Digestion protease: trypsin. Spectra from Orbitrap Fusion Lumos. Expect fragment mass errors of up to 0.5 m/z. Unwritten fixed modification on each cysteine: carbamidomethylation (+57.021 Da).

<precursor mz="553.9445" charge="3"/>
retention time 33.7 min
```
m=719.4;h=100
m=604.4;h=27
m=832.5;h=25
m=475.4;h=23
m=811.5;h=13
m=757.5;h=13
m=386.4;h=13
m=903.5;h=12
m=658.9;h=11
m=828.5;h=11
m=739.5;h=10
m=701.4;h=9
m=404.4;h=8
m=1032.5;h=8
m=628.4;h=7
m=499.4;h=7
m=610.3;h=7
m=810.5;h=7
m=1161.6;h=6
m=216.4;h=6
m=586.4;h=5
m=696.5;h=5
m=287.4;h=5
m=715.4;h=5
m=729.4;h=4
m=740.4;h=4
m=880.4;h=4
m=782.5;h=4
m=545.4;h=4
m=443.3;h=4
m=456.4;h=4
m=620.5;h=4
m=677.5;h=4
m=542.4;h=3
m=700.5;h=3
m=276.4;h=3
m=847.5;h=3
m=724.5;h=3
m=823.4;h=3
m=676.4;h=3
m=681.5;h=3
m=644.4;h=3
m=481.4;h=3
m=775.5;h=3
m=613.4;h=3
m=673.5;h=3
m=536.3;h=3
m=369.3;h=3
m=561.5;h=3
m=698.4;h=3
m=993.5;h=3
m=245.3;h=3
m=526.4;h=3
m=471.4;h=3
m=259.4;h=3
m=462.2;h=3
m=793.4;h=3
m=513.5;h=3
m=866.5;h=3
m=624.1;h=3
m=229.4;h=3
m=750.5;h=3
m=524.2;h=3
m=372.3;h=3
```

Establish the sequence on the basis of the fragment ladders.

In neutral form, the 3+ precursor at m/z 553.9445 has a mass of 1658.812 Da.

The y ions, taken from the C-terminus, build up from water plus a proton (19.018):
y? 404.4: +385.4 = an unread stretch
y? 475.4: +71.0 = A
y? 604.4: +129.0 = E
y? 719.4: +115.0 = D
y? 832.5: +113.1 = L/I
y? 903.5: +71.0 = A
y? 1032.5: +129.0 = E
y? 1161.6: +129.1 = E
The last y ion falls 498.2 short of MH+, which corresponds to an unread stretch

Reading the b ions from the N-terminus, with a proton (1.007) as the start:
b2 216.4: +215.4 = tentatively K/Q + S, or N + T, order unknown
b3 287.4: +71.0 = A
b4 386.4: +99.0 = V
b5 499.4: +113.0 = L/I
b6 628.4: +129.0 = E
b7 757.5: +129.1 = E
b8 828.5: +71.0 = A

These steps get as far as <215.4>AVLEEALDEA<385.4>, leaving the gaps open. Leu and Ile weigh the same, so both are written L.

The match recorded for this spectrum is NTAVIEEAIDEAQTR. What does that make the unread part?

215.4: NT, 215.091 by calculation
385.4: QTR, 385.207 by calculation
The whole peptide comes to 1658.811 Da, against 1658.812 measured.

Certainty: 99%
Annotated peaks: 404.4: y3, 475.4: y4, 604.4: y5, 719.4: y6, 832.5: y7, 903.5: y8, 1032.5: y9, 1161.6: y10, 216.4: b2, 287.4: b3, 386.4: b4, 499.4: b5, 628.4: b6, 757.5: b7, 828.5: b8, 586.4: y5-H2O, 701.4: y6-H2O, 369.3: b4-NH3, 481.4: b5-H2O, 739.5: b7-H2O, 811.5: b8-NH3, 740.4: b7-H2O 13C